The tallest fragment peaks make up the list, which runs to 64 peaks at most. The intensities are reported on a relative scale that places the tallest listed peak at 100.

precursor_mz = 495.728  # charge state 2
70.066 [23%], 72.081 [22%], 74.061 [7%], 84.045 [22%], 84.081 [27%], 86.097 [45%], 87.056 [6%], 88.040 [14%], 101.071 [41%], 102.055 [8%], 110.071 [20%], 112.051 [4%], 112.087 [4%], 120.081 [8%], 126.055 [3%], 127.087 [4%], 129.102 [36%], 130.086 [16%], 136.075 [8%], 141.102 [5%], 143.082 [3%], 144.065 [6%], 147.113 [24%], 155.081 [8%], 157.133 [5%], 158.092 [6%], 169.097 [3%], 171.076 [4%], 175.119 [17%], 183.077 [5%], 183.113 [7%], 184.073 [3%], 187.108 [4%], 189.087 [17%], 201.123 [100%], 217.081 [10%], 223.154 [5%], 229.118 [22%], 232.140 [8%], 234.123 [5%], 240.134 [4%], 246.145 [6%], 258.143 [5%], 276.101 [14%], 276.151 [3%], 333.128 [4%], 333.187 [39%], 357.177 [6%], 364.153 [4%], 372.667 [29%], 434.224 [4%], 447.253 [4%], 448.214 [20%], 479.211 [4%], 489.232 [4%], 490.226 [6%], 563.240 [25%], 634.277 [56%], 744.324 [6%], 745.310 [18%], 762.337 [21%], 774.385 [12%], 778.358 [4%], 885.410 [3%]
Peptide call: DLQAN[+0.9840]DTGR
Probability correct: 99%
Molecular formula: C38H63N13O18
Explained intensity: 60%
Cleavages seen: 7 of 8
Precursor neutral mass: 989.441 Da
Fragment annotation: 175.119 y1, 232.140 y2, 333.187 y3, 448.214 y4, 563.240 y5, 634.277 y6, 762.337 y7, 229.118 b2, 357.177 b3, 158.092 y1-17, 744.324 y7-18, 745.310 y7-17, 372.667 y7-18^2, 88.040 a1, 201.123 a2, 189.087 DT-28 internal, 217.081 DT internal, 74.061 Imm-T, 84.045 Imm-Q-17, 86.097 Imm-L/I, 101.071 Imm-Q, 112.087 Imm-R-17

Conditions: Sample from Mus musculus. The digesting enzyme was trypsin. Data were collected with HCD fragmentation on Q Exactive Plus.